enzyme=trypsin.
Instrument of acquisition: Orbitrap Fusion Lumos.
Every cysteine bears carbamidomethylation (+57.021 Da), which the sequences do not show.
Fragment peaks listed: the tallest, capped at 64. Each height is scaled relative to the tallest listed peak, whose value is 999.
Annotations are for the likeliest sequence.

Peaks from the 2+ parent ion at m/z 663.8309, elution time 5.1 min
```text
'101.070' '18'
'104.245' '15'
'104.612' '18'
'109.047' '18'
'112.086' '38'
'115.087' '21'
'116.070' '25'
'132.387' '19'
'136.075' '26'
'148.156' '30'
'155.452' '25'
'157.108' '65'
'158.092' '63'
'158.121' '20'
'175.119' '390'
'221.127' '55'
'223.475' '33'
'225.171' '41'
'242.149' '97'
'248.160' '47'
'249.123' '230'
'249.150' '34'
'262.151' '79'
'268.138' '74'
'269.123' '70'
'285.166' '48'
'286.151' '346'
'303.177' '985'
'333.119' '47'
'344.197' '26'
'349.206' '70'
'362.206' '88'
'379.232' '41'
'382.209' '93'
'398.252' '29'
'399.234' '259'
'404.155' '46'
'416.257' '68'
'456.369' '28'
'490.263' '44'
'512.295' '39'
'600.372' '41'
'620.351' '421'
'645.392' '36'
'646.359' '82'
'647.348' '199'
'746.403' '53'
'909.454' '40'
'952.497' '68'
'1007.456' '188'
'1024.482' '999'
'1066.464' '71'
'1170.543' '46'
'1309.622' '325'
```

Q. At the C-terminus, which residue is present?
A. R, arginine.

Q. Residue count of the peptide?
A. 10 residues in total.

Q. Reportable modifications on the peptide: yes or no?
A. No modification to report.

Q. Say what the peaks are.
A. 175.119 y1 +R | 303.177 y2 +Q | 1170.543 y9 | 398.252 b3 +RLQ | 512.295 b4 +N | 746.403 b6 +FS | 909.454 b7 +Y | 1024.482 b8 +D | 157.108 y1-H2O | 158.092 y1-NH3 | 285.166 y2-H2O | 286.151 y2-NH3 | 1007.456 b8-NH3 | 242.149 internal LQ | 101.070 imm(Q) | 112.086 imm(R-NH3) | 136.075 imm(Y)

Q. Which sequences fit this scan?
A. RLQNFSYDQR (almost certain)

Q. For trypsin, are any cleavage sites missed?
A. Uncut after R1; total 1.